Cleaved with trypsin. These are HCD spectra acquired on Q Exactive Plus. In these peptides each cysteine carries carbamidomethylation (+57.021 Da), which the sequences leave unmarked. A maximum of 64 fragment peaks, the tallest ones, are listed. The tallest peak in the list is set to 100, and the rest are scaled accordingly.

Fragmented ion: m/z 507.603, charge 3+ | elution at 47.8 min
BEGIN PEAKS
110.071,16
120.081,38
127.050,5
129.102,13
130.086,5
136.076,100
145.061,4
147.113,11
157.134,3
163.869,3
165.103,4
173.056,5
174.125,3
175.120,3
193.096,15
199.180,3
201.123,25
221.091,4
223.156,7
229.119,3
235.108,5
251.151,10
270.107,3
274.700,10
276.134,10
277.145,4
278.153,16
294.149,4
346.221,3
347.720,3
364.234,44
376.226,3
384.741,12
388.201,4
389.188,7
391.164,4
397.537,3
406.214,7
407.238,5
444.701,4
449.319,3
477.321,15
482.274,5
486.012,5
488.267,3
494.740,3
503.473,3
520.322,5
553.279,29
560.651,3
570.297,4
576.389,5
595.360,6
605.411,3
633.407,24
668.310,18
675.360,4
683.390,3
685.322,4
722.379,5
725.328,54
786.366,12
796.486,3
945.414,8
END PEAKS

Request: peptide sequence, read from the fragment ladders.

Precursor m/z = 507.603, charge = 3+, neutral mass = 1519.787 Da.

y series read C-terminus first; origin at water plus a proton (19.018):
y1 147.113: +128.095 = K
y2 278.153: +131.040 = M
y3 406.214: +128.061 = Q
y4 553.279: +147.065 = F
y5 668.310: +115.031 = D
y6 725.328: +57.018 = G
y8 945.414: +220.086 = a gap that could be G + Y
Difference between MH+ and the last y ion: 575.38 = a stretch that the mass alone does not identify

Take a proton (1.007) as the start and read the b series from the N-terminus:
b? 364.234: +363.227 = a stretch that the mass alone does not identify
b? 477.321: +113.087 = L/I
b? 576.389: +99.068 = V
b? 633.407: +57.018 = G

Between the cleavages of b 633.407 and y 725.328, by the precursor mass: 163.07 = Y

Putting the steps together: {363.227}LVGYGDFQMK. This is not a full sequence. I and L are not distinguished.

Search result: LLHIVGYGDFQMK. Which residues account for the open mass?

Gap 363.227 -> LLH (363.227)
Total: 1519.786 Da calculated, 1519.787 Da from the precursor.

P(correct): 0.99
Fragment annotation: 147.113 (y1), 278.153 (y2), 406.214 (y3), 553.279 (y4), 277.145 (y4(2+)), 668.310 (y5), 725.328 (y6), 444.701 (y7(2+)), 945.414 (y8), 364.234 (b3), 477.321 (b4), 576.389 (b5), 633.407 (b6), 129.102 (y1-18), 130.086 (y1-17), 388.201 (y3-18), 389.188 (y3-17), 346.221 (b3-18), 199.180 (a2), 605.411 (a6), 145.061 (int(GD-28)), 173.056 (int(GD)), 193.096 (int(GY-28)), 221.091 (int(GY)), 223.156 (int(LH-28)), 251.151 (int(LH)), 276.134 (int(FQ)), 391.164 (int(DFQ)), 407.238 (int(HIVG)), 110.071 (imm(H)), 120.081 (imm(F)), 136.076 (imm(Y))